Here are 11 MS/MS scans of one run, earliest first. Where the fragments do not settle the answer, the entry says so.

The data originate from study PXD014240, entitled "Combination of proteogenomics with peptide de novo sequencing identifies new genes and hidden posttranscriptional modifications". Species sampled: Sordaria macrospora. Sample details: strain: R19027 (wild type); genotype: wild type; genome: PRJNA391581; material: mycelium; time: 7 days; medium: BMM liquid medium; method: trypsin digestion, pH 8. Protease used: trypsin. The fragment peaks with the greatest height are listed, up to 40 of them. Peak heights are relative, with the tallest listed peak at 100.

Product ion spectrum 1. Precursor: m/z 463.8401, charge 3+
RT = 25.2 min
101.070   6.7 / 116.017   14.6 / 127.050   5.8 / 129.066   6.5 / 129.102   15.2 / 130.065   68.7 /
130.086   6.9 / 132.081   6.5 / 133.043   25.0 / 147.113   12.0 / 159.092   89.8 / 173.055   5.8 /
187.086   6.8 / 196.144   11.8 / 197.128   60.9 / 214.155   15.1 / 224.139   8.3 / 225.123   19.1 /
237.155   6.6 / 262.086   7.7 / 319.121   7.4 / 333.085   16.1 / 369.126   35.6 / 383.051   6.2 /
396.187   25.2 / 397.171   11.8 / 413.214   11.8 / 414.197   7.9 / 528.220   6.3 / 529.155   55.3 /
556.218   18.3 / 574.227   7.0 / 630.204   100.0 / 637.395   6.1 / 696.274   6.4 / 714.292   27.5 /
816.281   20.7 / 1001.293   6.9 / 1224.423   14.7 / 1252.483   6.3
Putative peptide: QLGDC[Carbamidomethyl]WTC[Carbamidomethyl]C[Cysteinyl]K [90%]
Formula: C54H84N16O19S4
Calculated mass: 1388.4981 Da
Bonds covered: 6 of 9
From protein: Uncharacterized protein (SMACR_05197, A0A8S8ZSJ1)
Fragment ions:
147.113,y1 +K
369.126,y2 +C[Cysteinyl]
529.155,y3 +C[Carbamidomethyl]
630.204,y4 +T
816.281,y5 +W
414.197,b4
574.227,b5 +C[Carbamidomethyl]
129.102,y1-H2O
130.086,y1-NH3
224.139,b2-H2O
225.123,b2-NH3
396.187,b4-H2O
397.171,b4-NH3
556.218,b5-H2O
101.070,a1
214.155,a2
173.055,internal GD
262.086,internal TC[Carbamidomethyl]
333.085,internal GDC[Carbamidomethyl]
383.051,internal C[Carbamidomethyl]C[Cysteinyl]
133.043,C(cam) immonium
159.092,W immonium

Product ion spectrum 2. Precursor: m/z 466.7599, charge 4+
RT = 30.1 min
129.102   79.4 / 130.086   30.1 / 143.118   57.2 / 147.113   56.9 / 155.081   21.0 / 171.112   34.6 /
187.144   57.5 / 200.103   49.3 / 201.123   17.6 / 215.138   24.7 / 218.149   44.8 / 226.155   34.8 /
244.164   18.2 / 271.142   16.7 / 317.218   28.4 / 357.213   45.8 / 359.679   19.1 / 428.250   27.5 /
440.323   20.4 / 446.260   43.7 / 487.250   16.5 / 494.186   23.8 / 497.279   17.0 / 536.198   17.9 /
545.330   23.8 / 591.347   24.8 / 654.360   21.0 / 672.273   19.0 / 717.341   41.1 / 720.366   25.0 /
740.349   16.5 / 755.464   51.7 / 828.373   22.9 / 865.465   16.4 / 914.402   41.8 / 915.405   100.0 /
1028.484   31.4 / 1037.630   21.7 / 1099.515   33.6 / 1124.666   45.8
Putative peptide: N[Deamidated]PNKDLGSGPKPLVEVAK [55%]; alternatively NPN[Deamidated]KDLGSGPKPLVEVAK [40%]
From protein: Uncharacterized protein (SMACR_05340, A0A8S8ZSR6)
Fragment ions for the first candidate:
147.113,y1 +K
218.149,y2 +A
317.218,y3 +V
446.260,y4 +E
545.330,y5 +V
755.464,y7 +PL
1037.630,y10 +GPK
1124.666,y11 +S
591.347,y12^2 +G
129.102,y1-H2O
130.086,y1-NH3
201.123,y2-NH3
428.250,y4-H2O
357.213,internal KDL

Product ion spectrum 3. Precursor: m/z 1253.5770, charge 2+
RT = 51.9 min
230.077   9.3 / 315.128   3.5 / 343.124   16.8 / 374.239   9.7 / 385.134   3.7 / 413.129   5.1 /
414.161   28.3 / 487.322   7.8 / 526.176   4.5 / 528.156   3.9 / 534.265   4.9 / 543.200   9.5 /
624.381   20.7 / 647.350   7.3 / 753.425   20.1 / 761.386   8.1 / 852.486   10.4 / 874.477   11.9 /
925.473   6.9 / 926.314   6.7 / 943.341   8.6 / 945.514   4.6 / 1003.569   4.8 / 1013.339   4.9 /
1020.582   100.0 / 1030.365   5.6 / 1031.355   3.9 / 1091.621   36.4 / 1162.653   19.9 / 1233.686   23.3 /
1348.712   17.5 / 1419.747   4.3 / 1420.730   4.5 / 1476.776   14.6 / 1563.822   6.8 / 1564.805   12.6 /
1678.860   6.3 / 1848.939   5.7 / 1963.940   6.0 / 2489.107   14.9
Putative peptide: [Carbamyl]-ADNAENGNNSGADAAAPAVEHLNIK [75%]
Fragment ions:
374.239,y3 +NIK
487.322,y4 +L
624.381,y5 +H
753.425,y6 +E
852.486,y7 +V
1020.582,y9 +PA
1091.621,y10 +A
1162.653,y11 +A
1233.686,y12 +A
1348.712,y13 +D
1419.747,y14 +A
1476.776,y15 +G
1563.822,y16 +S
1848.939,y19 +GNN
230.077,b2 +[Carbamyl]-AD
943.341,b9
1030.365,b10 +S
1003.569,y9-NH3
926.314,b9-NH3
1013.339,b10-NH3
315.128,internal NAE
534.265,internal PAVEH
647.350,internal PAVEHL

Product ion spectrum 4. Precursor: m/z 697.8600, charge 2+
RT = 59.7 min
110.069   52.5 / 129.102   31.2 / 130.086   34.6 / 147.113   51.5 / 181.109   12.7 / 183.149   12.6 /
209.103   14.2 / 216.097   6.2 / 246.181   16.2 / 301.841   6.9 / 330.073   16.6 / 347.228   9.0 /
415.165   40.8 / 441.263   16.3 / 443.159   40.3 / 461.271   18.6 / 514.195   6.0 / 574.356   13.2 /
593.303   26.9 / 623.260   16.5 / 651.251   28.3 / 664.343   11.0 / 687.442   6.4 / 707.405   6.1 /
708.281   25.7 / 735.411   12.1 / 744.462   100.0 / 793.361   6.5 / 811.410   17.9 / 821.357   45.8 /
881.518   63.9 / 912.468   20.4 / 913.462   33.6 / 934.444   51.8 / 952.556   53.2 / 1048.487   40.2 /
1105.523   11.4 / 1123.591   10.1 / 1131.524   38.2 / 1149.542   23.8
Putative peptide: C[Pyro-carbamidomethyl]DAIAHGLINTVK [70%]
Fragment ions:
147.113,y1 +K
246.181,y2 +V
347.228,y3 +T
461.271,y4 +N
574.356,y5 +I
687.442,y6 +L
744.462,y7 +G
881.518,y8 +H
441.263,y8^2
952.556,y9 +A
330.073,b3 +C[Pyro-carbamidomethyl]DA
443.159,b4 +I
514.195,b5 +A
651.251,b6 +H
708.281,b7 +G
821.357,b8 +L
934.444,b9 +I
1048.487,b10 +N
1149.542,b11 +T
129.102,y1-H2O
130.086,y1-NH3
1131.524,b11-H2O
415.165,a4
623.260,a6
793.361,a8
181.109,internal AH-CO
209.103,internal AH
216.097,internal NT
110.069,H immonium

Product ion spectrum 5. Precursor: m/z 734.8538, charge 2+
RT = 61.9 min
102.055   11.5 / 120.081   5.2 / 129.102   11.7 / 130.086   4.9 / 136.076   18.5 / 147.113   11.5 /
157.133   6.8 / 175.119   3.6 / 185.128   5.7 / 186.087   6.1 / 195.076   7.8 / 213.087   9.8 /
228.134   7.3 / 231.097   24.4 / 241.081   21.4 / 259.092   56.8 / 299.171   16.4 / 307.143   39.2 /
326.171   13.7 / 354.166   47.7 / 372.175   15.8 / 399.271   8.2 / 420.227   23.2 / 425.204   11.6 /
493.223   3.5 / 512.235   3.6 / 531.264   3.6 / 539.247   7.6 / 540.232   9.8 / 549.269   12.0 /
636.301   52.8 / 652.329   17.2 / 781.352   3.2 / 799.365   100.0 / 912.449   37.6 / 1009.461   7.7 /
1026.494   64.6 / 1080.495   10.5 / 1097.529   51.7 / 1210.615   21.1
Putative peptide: EELANLYSELC[Carbamidomethyl]K [99%]
Formula: C63H101N15O23S
Calculated mass: 1467.6915 Da
Bonds covered: 10 of 11
From protein: Enolase (SMACR_00379, A0A8S8ZQ61)
Fragment ions:
147.113,y1 +K
307.143,y2 +C[Carbamidomethyl]
420.227,y3 +L
549.269,y4 +E
636.301,y5 +S
799.365,y6 +Y
912.449,y7 +L
1026.494,y8 +N
1097.529,y9 +A
1210.615,y10 +L
259.092,b2 +EE
372.175,b3 +L
129.102,y1-H2O
130.086,y1-NH3
531.264,y4-H2O
781.352,y6-H2O
1009.461,y8-NH3
1080.495,y9-NH3
241.081,b2-H2O
354.166,b3-H2O
425.204,b4-H2O
539.247,b5-H2O
540.232,b5-NH3
652.329,b6-H2O
102.055,a1
231.097,a2
157.133,internal LA-CO
185.128,internal LA
186.087,internal AN
228.134,internal NL
299.171,internal LAN
136.076,Y immonium

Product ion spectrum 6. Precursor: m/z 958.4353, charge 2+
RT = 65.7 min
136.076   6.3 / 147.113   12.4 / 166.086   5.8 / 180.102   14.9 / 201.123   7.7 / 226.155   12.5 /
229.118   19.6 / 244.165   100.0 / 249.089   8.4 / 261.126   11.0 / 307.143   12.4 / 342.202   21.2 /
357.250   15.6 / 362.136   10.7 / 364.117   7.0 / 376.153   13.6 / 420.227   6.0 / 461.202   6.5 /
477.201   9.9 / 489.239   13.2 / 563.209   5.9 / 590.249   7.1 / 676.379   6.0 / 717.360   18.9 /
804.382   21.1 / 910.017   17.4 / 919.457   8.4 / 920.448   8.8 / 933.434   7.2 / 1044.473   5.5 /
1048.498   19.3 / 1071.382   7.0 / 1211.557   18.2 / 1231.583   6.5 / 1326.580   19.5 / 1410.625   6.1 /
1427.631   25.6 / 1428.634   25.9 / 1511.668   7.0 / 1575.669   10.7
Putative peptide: IDIM[Oxidation]TDYENEW[Trp->Kynurenin]EIPK [85%]
Formula: C84H126N18O31S
Calculated mass: 1914.8557 Da
Bonds covered: 10 of 14
From protein: Multicopper oxidase (SMACR_03042, A0A8S8ZTW7)
Fragment ions:
147.113,y1 +K
244.165,y2 +P
357.250,y3 +I
919.457,y7
1048.498,y8 +E
1211.557,y9 +Y
1326.580,y10 +D
1427.631,y11 +T
229.118,b2 +ID
342.202,b3 +I
489.239,b4 +M[Oxidation]
226.155,y2-H2O
804.382,b7-CH4SO
201.123,a2
249.089,internal M[Oxidation]T
261.126,internal IM[Oxidation]
364.117,internal M[Oxidation]TD
376.153,internal DIM[Oxidation]
477.201,internal DIM[Oxidation]T
563.209,internal ENEW[Trp->Kynurenin]
136.076,Y immonium
1428.634,y11 iso1

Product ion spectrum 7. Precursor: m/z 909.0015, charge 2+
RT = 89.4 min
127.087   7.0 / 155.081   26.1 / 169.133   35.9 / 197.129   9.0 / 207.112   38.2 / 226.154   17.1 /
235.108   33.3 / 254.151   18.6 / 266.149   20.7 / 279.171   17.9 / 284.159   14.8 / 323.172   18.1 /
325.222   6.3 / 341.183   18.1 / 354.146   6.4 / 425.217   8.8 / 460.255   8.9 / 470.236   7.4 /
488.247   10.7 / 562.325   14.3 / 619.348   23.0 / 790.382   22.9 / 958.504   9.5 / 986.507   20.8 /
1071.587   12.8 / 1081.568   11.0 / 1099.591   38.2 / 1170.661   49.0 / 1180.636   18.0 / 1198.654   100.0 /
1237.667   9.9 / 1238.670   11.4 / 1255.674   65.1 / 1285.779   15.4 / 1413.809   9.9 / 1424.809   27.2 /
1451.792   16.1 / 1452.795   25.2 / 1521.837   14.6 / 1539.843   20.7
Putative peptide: EAGFQTRPVLVGPVSFL [90%]
Formula: C85H133N21O23
Calculated mass: 1815.9883 Da
Bonds covered: 7 of 16
From protein: 5-methyltetrahydropteroyltriglutamate--homocysteine S-methyltransferase (SMACR_05345, A0A8S8ZWH3)
Fragment ions:
279.171,y2 +FL
562.325,y5 +PVS
619.348,y6 +G
790.382,b7
986.507,b9 +PV
1099.591,b10 +L
1198.654,b11 +V
1255.674,b12 +G
1451.792,b14 +PV
1081.568,b10-H2O
1180.636,b11-H2O
1237.667,b12-H2O
1238.670,b12-NH3
1170.661,a11
127.087,internal GP-CO
155.081,internal GP
169.133,internal PV-CO
197.129,internal PV
207.112,internal SF-CO
235.108,internal SF
254.151,internal VGP
266.149,internal PVS-H2O
284.159,internal PVS
341.183,internal GPVS
1452.795,b14 iso1

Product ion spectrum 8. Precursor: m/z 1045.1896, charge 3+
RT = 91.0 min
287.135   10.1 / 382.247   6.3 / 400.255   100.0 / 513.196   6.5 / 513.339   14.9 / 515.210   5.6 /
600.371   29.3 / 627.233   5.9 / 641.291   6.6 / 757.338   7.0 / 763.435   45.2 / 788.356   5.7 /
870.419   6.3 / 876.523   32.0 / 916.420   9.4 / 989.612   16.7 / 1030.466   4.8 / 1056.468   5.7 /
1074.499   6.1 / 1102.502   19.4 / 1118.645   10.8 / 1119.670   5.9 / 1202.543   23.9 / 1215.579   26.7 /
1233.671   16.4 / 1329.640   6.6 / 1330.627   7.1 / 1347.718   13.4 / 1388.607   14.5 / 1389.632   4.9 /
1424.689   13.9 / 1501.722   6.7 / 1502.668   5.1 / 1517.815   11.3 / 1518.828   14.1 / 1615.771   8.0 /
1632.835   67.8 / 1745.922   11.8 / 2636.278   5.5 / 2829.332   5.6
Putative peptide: TANPNGEDKFQWIN[Deamidated]GLNDELLYSLPVGK [95%]
Formula: C141H213N35O46
Calculated mass: 3132.5404 Da
Bonds covered: 16 of 27
From protein: FAD-binding domain-containing protein (SMACR_07304, A0A8S8ZJW4)
Fragment ions:
400.255,y4
513.339,y5 +L
600.371,y6 +S
763.435,y7 +Y
876.523,y8 +L
989.612,y9 +L
1118.645,y10 +E
1233.671,y11 +D
1347.718,y12 +N
1517.815,y14 +GL
1632.835,y15 +N[Deamidated]
1745.922,y16 +I
2636.278,y23
287.135,b3 +TAN
1074.499,b10
1202.543,b11 +Q
1388.607,b12 +W
1501.722,b13 +I
382.247,y4-H2O
1056.468,b10-H2O
513.196,internal PNGED
641.291,internal PNGEDK
1518.828,y14 iso1

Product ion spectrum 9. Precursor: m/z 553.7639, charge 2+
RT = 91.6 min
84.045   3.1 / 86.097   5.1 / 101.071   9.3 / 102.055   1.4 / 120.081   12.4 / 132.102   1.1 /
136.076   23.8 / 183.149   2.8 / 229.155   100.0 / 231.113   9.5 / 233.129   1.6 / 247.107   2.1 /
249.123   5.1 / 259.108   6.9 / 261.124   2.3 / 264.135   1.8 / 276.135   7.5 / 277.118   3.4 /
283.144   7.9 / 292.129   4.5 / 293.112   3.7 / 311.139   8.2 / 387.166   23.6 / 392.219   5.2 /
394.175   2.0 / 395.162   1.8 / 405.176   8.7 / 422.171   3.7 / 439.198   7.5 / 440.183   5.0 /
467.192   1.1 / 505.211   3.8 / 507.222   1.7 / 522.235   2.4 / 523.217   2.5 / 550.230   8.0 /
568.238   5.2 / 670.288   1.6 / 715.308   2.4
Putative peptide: EFQYFYPL [99%]
Formula: C57H71N9O14
Calculated mass: 1105.5120 Da
Bonds covered: 6 of 7
From protein: leucine--tRNA ligase (SMACR_08166, A0A8S8ZKG9)
Fragment ions:
132.102,y1 +L
229.155,y2 +P
392.219,y3 +Y
277.118,b2 +EF
405.176,b3 +Q
568.238,b4 +Y
715.308,b5 +F
259.108,b2-H2O
387.166,b3-H2O
550.230,b4-H2O
102.055,a1
249.123,a2
233.129,internal YP-CO
261.124,internal YP
264.135,internal QY-CO
276.135,internal FQ
283.144,internal YF-CO
292.129,internal QY
311.139,internal YF
439.198,internal FQY
84.045,E-H2O immonium
86.097,L/I immonium
101.071,Q immonium
120.081,F immonium
136.076,Y immonium

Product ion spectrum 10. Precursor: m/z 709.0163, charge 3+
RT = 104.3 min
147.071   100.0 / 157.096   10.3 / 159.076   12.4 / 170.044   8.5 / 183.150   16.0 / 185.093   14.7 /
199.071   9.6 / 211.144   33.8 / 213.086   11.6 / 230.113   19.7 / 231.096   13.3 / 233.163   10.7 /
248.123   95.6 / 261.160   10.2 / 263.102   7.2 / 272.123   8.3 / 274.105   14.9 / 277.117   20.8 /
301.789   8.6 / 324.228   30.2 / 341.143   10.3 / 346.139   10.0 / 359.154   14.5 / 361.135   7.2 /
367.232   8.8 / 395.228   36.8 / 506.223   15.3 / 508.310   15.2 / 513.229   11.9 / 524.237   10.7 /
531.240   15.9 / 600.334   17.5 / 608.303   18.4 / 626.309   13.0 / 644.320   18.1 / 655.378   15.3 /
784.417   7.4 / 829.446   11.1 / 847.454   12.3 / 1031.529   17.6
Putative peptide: ASTGDVLFDTSPSPLIFETQ [90%]
Formula: C95H145N21O34
Calculated mass: 2124.0263 Da
Bonds covered: 6 of 19
From protein: alpha-glucosidase (SMACR_08660, A0A8S8ZKC9)
Fragment ions:
248.123,y2 +TQ
524.237,y4 +FE
847.454,y7 +PLI
159.076,b2 +AS
531.240,b6
644.320,b7 +L
230.113,y2-H2O
231.096,y2-NH3
359.154,y3-H2O
506.223,y4-H2O
829.446,y7-H2O
513.229,b6-H2O
626.309,b7-H2O
272.123,internal GDV
274.105,internal TGD
324.228,internal PLI
361.135,internal STGD
395.228,internal PSPL
508.310,internal PSPLI
600.334,internal PLIFE
655.378,internal PSPLIF

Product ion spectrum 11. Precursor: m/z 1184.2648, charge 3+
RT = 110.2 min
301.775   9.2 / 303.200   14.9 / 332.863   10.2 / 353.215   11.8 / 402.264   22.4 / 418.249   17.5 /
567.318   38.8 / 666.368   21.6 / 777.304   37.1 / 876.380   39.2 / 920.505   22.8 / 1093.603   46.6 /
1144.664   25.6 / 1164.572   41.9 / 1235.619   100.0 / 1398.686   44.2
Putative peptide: ELGVPAVWLQPGTYNDEVLAYAN[Deamidated]ENFGTVVVGK [85%]
Formula: C163H244N38O51
Calculated mass: 3549.7668 Da
Bonds covered: 9 of 32
From protein: CoA-binding domain-containing protein (SMACR_04741, A0A8S9A8U0)
Fragment ions:
303.200,y3 +VGK
402.264,y4 +V
920.505,y9
1164.572,y11 +N[Deamidated]E
1235.619,y12 +A
1398.686,y13 +Y
567.318,b6
666.368,b7 +V
1093.603,b10 +WLQ